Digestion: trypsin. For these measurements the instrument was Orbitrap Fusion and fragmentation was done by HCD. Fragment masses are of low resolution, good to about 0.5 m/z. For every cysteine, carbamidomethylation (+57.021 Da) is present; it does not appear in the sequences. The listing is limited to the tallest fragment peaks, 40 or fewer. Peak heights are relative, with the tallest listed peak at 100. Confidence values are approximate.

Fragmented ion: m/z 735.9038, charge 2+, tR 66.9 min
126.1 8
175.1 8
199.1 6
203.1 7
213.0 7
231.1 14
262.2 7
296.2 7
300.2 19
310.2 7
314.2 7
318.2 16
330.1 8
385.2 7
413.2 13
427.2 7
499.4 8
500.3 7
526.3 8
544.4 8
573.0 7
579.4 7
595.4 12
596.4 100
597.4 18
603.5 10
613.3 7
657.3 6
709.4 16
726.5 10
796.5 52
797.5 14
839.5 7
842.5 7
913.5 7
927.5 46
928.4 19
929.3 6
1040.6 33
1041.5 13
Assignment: TESILMSLPPQVR [0.99]
PTMs: none
Molecular formula: C64H111N17O20S
Calculated mass: 1469.7912 Da
Bonds covered: 9 of 12
Order not fixed by the main ion series: T1-E2, P10-V12
Peak identities: y5 = 596.4, y7 = 796.5, y8 = 927.5, y9 = 1040.6, b3-H2O = 300.2, y8 M+1 = 928.4, y5 M+1 = 597.4, b3 = 318.2, y6 = 709.4, y7 M+1 = 797.5, b2 = 231.1, b4-H2O = 413.2, y9 M+1 = 1041.5, y1 = 175.1, b5-H2O = 526.3, b5 = 544.4, y4 = 499.4, y5-NH3 = 579.4, b2-H2O = 213.0, y3-NH3 = 385.2, a2 = 203.1, b6-H2O = 657.3